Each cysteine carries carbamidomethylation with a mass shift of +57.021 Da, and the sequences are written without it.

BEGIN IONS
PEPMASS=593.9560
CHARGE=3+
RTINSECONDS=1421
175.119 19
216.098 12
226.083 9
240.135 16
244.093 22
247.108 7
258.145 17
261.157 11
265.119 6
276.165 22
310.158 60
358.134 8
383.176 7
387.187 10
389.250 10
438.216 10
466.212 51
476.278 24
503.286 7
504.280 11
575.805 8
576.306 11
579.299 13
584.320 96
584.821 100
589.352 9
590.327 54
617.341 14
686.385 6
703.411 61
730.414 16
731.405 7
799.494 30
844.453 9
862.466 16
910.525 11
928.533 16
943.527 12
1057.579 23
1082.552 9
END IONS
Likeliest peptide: KNNCQCLGTSLESIR [uncertain, 60%] or other [uncertain, 40%]
Fragment assignments: 175.12 [y1], 504.28 [y4], 862.47 [y8], 686.39 [y6-H2O], 844.45 [y8-H2O]
Likely co-fragmented peptide: KEEPILSIEK/2 at m/z 593.34, with 258.15 [b2], 387.19 [b3], 589.35 [y5], 799.49 [y7], 910.53 [b8], 928.53 [y8], 1057.58 [y9]

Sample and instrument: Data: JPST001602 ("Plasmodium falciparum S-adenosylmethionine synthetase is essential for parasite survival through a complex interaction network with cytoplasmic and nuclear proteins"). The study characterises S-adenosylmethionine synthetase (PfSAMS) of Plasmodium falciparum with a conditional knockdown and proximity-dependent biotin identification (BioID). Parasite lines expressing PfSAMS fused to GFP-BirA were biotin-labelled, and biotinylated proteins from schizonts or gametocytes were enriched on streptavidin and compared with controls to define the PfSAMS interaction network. Cleaved with trypsin. The fragments were produced by HCD.